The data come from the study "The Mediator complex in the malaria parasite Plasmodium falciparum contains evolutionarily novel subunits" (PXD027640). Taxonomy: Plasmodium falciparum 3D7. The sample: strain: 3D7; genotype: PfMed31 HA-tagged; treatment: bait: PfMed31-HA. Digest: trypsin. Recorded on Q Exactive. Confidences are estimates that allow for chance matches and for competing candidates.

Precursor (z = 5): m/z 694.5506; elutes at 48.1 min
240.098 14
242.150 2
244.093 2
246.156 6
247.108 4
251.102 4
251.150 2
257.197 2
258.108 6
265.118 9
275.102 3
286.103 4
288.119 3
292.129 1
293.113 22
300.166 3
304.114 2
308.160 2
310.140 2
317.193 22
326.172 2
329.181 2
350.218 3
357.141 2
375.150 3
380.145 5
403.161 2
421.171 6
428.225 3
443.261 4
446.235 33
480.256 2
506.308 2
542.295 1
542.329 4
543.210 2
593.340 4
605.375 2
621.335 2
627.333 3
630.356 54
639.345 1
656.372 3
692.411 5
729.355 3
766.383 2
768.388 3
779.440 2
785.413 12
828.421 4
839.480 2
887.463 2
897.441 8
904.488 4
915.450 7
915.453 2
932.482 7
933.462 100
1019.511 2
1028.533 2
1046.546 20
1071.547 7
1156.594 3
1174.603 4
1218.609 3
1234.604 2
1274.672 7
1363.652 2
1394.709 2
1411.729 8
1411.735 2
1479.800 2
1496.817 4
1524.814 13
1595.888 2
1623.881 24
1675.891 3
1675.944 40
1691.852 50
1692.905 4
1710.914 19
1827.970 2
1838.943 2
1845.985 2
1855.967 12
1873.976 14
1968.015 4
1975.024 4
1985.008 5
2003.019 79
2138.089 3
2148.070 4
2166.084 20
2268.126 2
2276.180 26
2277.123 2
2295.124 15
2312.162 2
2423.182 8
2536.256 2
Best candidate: KKADVNEFSGVVHLVSYEYEQISSEALEAAR - confident
Formula: C153H238N40O52; Calculated monoisotopic mass: 3467.7209 Da; Mass error: -1.2 ppm; Bonds covered: 22 of 30; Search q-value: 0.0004; From protein: 60S ribosomal protein L10, putative (PF3D7_1414300, Q8ILV2); Residues: 39-69; Protein's organism: Plasmodium falciparum
Assignments:
  246.156 y2
  317.193 y3
  446.235 y4
  630.356 y6
  933.462 y9
  1046.546 y10
  1174.603 y11
  257.197 b2
  443.261 b4
  542.329 b5
  656.372 b6
  785.413 b7
  932.482 b8
  1019.511 b9
  1274.672 b12
  1411.735 b13
  1524.814 b14
  1623.881 b15
  1710.914 b16
  1873.976 b17
  2003.019 b18
  2166.084 b19
  2295.124 b20
  2423.182 b21
  2536.256 b22
  300.166 y3-NH3
  428.225 y4-H2O
  542.295 y5-NH3
  828.421 y8-H2O
  1028.533 y10-H2O
  1156.594 y11-H2O
  639.345 b6-NH3
  768.388 b7-NH3
  915.453 b8-NH3
  1394.709 b13-NH3
  1692.905 b16-H2O
  1855.967 b17-H2O
  1985.008 b18-H2O
  2148.070 b19-H2O
  2277.123 b20-H2O
  904.488 a8
  1496.817 a14
  1595.888 a15
  1845.985 a17
  1975.024 a18
  2138.089 a19
  240.098 internal EQ-H2O
  242.150 internal QI
  244.093 internal NE
  251.102 internal SY
  251.150 internal HL
  258.108 internal EQ
  265.118 internal YE-CO
  275.102 internal YE-H2O
  286.103 internal SSE-H2O
  288.119 internal SEA
  292.129 internal FSG
  293.113 internal YE
  304.114 internal SSE
  329.181 internal QIS
  350.218 internal VHL
  375.150 internal SSEA
  380.145 internal SYE
  403.161 internal YEQ-H2O
  421.171 internal YEQ
  543.210 internal SYEY